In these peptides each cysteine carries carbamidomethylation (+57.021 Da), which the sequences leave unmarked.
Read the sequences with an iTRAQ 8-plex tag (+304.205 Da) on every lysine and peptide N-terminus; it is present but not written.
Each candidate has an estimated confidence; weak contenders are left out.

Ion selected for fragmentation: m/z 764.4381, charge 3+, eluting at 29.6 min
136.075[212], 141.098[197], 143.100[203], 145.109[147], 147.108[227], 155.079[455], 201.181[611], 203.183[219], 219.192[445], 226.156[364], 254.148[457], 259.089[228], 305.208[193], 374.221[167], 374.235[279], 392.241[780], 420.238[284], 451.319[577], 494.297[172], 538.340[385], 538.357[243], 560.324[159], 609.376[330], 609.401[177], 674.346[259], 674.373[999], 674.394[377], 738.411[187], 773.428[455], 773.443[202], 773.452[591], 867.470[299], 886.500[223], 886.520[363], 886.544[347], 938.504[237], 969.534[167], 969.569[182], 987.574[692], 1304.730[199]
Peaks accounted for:
- PGV internal, 254.15
- whole tag, 305.21
- b1+, 392.24
- y1+, 451.32
- y2+, 538.36
- b3+, 560.32
- y3+, 609.38
- b4+, 674.37
- b5+, 773.44
- y5+, 867.47
- b6+, 886.52
- y6+, 938.50
- b7-H2O+, 969.57
- b7+, 987.57
- y10+, 1304.73
Putative IDs:
1. SPANVLTPGVLAEEASK, 0.99
PTMs: only the fixed ones
Bond coverage: 11 of 16
Observed mass: 2290.292 Da

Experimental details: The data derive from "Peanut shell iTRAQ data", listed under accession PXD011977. The origin of the sample is Arachis hypogaea. Recorded for this sample: run type: fraction series; material: shell; extract: high-pH reversed-phase peptide fraction; itraq channels: mixed treatment conditions. Proteolysis was carried out with trypsin. Instrument for these spectra: TripleTOF 5600.